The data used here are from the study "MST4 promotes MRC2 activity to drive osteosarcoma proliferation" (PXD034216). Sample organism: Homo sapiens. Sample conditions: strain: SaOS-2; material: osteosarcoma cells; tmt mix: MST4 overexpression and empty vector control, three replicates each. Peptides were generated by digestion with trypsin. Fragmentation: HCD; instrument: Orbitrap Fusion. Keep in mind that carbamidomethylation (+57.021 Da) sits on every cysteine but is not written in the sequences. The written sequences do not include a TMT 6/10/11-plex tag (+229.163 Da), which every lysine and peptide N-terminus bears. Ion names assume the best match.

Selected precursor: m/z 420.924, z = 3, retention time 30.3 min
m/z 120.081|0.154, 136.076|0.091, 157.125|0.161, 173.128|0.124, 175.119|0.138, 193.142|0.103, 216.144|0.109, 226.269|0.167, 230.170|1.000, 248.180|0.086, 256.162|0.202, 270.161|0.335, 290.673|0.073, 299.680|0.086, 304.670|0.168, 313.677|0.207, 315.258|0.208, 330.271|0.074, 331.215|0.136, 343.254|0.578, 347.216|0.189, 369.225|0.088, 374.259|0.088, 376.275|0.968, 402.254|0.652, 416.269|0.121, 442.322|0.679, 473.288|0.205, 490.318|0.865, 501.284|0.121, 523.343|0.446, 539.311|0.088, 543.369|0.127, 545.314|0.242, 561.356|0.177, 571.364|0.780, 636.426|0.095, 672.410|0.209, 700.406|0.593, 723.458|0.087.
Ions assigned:
230.170  whole tag
315.258  a1
343.254  b1
376.275  y1
442.322  b2
473.288  y2-NH3
490.318  y2
543.369  a3
561.356  y3
571.364  b3
672.410  a4
700.406  b4
First choice: IVEEANK [98%]
Mods: only the fixed ones
Chemical formula: C50[13C]8H99N11[15N]2O17
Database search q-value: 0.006
Protein match: Heme oxygenase 2 (HMOX2, P30519)
Observed mass: 1259.750 Da
Residues whose order the peaks leave open: none